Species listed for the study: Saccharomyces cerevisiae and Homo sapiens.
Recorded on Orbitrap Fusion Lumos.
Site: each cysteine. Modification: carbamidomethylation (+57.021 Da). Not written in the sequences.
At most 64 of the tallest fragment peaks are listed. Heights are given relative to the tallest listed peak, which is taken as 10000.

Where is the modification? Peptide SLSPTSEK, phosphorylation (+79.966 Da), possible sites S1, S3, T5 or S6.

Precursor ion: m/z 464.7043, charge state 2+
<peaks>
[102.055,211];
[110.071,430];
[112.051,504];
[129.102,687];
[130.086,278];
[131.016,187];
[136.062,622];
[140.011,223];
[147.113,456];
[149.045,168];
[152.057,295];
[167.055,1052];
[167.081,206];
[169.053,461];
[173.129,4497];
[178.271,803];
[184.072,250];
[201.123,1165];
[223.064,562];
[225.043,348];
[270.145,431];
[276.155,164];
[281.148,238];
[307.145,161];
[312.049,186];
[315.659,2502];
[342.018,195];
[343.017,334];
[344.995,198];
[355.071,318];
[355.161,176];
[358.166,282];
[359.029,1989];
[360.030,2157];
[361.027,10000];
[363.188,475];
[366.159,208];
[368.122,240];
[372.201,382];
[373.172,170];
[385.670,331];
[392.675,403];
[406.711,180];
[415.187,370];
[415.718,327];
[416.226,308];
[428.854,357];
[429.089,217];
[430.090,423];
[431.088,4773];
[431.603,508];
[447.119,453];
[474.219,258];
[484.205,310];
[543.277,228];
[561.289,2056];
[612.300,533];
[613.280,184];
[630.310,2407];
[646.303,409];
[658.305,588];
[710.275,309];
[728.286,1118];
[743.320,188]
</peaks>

A modification at S3 accounts for b2 at 201.123 and y6 at 728.286, whereas one at S1 does not. Ion evidence (y5^2+ at 281.148, b3 at 368.122 and y5 at 561.289) fits S3, not T5. Agreement with y3 at 363.188, b3 at 368.122 and y5 at 561.289 is found for S3 but not for S6. The modification is located at S3, i.e. SLS[Phospho]PTSEK.

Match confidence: 0.99
Peak labels: 102.055 -> Imm-E; 129.102 -> y1-18; 130.086 -> y1-17; 147.113 -> y1; 173.129 -> a2; 201.123 -> b2; 270.145 -> b3-98; 276.155 -> y2; 281.148 -> y5^2+; 315.659 -> y6-98^2+; 363.188 -> y3; 368.122 -> b3; 372.201 -> y7-98^2+; 415.187 -> internal-PTSE; 415.718 -> prec-98^2+; 416.226 -> prec-98^2+ isotope; 543.277 -> y5-18; 561.289 -> y5; 630.310 -> y6-98; 710.275 -> y6-18; 728.286 -> y6